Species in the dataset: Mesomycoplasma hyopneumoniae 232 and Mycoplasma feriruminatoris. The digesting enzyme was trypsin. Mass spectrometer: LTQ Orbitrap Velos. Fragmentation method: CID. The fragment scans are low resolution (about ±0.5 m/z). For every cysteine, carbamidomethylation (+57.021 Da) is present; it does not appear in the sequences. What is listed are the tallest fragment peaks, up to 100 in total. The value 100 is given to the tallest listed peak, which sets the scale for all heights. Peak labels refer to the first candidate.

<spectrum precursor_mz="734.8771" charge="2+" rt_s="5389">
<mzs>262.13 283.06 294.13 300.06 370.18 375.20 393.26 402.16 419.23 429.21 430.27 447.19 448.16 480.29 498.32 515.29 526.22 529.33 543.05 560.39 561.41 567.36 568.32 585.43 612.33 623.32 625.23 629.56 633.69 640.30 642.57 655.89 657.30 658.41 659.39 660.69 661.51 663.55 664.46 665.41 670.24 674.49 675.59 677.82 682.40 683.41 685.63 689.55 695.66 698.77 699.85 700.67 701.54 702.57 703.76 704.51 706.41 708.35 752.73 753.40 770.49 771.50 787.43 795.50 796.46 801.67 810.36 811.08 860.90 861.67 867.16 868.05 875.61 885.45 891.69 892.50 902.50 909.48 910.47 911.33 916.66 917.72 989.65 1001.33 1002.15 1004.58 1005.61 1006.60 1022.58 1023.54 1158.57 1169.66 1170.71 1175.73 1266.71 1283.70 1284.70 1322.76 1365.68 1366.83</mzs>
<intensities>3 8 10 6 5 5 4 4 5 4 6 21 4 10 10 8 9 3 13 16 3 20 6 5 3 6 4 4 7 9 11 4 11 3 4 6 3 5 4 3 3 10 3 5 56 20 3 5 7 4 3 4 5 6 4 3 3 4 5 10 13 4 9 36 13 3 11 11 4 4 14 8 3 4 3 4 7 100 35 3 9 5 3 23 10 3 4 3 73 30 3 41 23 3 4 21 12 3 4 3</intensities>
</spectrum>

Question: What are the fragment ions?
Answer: 294.13 (y2), 393.26 (y3), 480.29 (y4), 567.36 (y5), 682.40 (y6), 795.50 (y7), 909.48 (y8), 1022.58 (y9), 1169.66 (y10), 1283.70 (y11), 642.57 (y11 2+), 447.19 (b4), 560.39 (b5), 674.49 (b6), 787.43 (b7), 902.50 (b8), 989.65 (b9), 1175.73 (b11), 1322.76 (b12), 892.50 (y8-NH3), 1004.58 (y9-H2O), 1005.61 (y9-NH3), 1266.71 (y11-NH3), 283.06 (b3-NH3), 429.21 (b4-H2O), 430.27 (b4-NH3), 657.30 (b6-NH3), 770.49 (b7-NH3), 885.45 (b8-NH3), 1158.57 (b11-NH3), 419.23 (a4), 448.16 (b4 isotope), 561.41 (b5 isotope), 568.32 (y5 isotope), 658.41 (b6-NH3 isotope), 675.59 (b6 isotope), 683.41 (y6 isotope), 771.50 (b7-NH3 isotope), 796.46 (y7 isotope), 910.47 (y8 isotope), 1006.60 (y9-NH3 isotope), 1023.54 (y9 isotope), 1170.71 (y10 isotope), 1284.70 (y11 isotope)

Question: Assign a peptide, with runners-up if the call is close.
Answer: NANFLNLDSSVFK (99%)

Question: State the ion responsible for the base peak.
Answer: mz=909.48; ion=y8; description=the last 8 residues (NLDSSVFK), charge 1+

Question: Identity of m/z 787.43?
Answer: You are looking at b7 at m/z 787.43, which corresponds to the first 7 residues (NANFLNL), charge 1+.